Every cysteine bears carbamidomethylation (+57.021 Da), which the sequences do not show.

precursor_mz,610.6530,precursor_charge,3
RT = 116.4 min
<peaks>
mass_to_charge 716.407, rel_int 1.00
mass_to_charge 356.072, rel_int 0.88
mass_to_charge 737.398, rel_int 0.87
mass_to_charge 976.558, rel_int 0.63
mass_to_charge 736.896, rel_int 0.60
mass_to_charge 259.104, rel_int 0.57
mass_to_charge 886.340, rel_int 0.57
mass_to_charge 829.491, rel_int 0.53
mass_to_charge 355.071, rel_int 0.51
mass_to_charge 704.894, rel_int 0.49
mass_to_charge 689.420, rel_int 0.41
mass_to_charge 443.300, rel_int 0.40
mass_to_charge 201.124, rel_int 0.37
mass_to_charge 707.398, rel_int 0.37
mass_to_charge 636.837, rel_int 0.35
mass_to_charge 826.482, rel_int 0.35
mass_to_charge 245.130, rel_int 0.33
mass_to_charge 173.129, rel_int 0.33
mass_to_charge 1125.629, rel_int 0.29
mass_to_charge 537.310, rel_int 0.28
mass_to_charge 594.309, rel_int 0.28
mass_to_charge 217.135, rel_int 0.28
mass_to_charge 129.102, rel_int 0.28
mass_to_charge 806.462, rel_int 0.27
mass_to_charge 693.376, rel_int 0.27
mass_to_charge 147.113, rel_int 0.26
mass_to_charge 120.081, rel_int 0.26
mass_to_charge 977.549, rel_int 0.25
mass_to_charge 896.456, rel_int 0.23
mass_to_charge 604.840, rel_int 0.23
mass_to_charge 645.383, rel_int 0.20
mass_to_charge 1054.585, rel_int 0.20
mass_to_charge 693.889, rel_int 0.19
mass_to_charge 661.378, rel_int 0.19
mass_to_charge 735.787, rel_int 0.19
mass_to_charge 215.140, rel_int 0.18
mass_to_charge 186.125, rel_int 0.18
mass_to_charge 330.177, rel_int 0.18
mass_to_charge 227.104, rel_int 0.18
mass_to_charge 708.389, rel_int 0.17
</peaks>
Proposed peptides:
- SGNVSLM(+15.99)ADLHALTSGLK (confidence 99%)
Elemental formula: C77H132N22O27S; Matched intensity: 37%; Cleavages seen: 9 of 17; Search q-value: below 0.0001; Residues whose order the peaks leave open: S1-N3, D9-L10, A12-L17
Peak assignments:
* 129.102 = y1-H2O
* 147.113 = y1
* 259.104 = b3
* 604.840 = y12-CH4SO²⁺
* 636.837 = y12²⁺
* 661.378 = y13-CH4SO²⁺
* 689.420 = y7
* 693.376 = y13²⁺
* 704.894 = y14-CH4SO²⁺
* 736.896 = y14²⁺
* 737.398 = y14²⁺ M+1
* 826.482 = y8
* 1054.585 = y10
* 1125.629 = y11

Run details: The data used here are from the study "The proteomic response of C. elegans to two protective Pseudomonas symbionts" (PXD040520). Species: Caenorhabditis elegans. Sample details: material: whole body; genotype: wild type; treatment: Escherichia coli OP50 (control); time: 12 h post L4 (young adult); medium: peptone-free medium plates. Protease used: trypsin. Fragmentation was carried out by HCD, with Orbitrap Fusion Lumos as the instrument.